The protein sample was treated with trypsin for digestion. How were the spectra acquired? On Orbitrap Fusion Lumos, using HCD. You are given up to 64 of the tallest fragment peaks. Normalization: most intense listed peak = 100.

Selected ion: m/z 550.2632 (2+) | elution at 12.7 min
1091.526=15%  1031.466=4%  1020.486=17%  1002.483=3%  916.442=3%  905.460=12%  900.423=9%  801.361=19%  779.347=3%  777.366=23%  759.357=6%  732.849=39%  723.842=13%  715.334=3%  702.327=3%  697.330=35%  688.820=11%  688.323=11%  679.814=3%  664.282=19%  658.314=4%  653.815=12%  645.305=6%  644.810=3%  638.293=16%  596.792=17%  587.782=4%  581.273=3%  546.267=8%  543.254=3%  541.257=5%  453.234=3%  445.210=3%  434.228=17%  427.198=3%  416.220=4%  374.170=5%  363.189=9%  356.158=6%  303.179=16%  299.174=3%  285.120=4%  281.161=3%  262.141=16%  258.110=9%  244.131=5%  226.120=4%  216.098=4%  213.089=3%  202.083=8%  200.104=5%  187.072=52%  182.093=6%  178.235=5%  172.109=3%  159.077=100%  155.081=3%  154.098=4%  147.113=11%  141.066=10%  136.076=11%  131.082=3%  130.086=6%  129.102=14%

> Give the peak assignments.
136.076 -> immonium Y, 172.109 -> a2, 182.093 -> b2-18, 200.104 -> b2, 281.161 -> b3-18, 299.174 -> b3, 303.179 -> y2, 445.210 -> b4-17, 541.257 -> parent-18^2, 581.273 -> y4, 638.293 -> y5, 779.347 -> b7-18, 801.361 -> y6, 900.423 -> y7

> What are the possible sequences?
QAVYGYDQR
Confidence: 99%

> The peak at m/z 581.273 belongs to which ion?
m/z 581.273 is labelled y4, which refers to the last 4 residues (YDQR), charge 1+.